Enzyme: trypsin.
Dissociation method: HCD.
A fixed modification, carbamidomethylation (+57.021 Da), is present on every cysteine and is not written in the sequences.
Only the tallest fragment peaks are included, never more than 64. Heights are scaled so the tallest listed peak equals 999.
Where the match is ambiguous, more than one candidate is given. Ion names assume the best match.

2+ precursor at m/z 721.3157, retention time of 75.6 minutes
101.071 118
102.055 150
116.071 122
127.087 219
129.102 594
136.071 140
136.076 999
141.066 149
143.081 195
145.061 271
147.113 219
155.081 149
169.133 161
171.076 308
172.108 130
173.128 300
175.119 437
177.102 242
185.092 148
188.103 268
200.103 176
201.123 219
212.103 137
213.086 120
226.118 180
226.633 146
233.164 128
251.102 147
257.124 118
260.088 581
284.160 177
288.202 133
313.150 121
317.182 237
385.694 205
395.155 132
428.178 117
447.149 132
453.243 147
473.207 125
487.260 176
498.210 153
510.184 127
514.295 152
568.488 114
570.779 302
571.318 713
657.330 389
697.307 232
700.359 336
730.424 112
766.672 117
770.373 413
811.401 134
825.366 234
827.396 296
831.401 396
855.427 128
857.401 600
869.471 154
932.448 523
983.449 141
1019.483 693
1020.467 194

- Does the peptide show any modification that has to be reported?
  No modifications to list.

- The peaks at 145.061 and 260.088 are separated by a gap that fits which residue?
  The gap equals 115.027 and corresponds to aspartate (D), which has a residue mass of 115.027.

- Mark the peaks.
  175.119: y1, 288.202: y2, 514.295: y4, 571.318: y5, 700.359: y6, 831.401: y7, 932.448: y8, 1019.483: y9, 145.061: b2, 260.088: b3, 510.184: b5, 102.055: imm(E), 136.076: imm(Y)

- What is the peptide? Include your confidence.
  SGDYSTMEGPELR
ID confidence: very high
Alternatives: n/a